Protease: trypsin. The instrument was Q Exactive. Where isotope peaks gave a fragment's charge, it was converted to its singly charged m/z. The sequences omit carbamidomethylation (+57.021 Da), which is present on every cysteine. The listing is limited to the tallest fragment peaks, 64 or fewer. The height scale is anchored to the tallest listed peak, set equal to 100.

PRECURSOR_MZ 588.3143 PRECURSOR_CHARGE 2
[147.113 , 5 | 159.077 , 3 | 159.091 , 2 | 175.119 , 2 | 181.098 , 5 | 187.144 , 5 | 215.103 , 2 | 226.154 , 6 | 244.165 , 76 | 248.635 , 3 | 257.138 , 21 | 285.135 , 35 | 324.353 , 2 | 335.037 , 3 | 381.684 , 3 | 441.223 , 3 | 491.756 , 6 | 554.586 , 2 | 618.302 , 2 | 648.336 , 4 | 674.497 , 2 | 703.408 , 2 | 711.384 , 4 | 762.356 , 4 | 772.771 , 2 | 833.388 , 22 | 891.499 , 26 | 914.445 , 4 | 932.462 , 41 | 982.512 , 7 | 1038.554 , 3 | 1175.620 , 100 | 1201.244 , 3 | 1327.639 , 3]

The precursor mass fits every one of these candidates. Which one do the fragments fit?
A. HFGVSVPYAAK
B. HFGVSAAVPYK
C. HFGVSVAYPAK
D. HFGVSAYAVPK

D
Per candidate, the matched b and y ions number 5 for A, 5 for B, 5 for C and 10 for D.

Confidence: 99%
Assigned peaks: 147.113: y1, 159.077: int SA, 226.154: y2-18, 244.165: y2, 257.138: a2, 285.135: b2, 381.684: b7^2, 441.223: b4, 762.356: b7, 833.388: b8, 891.499: y9, 914.445: b9-18, 932.462: b9, 1038.554: y10, 1175.620: parent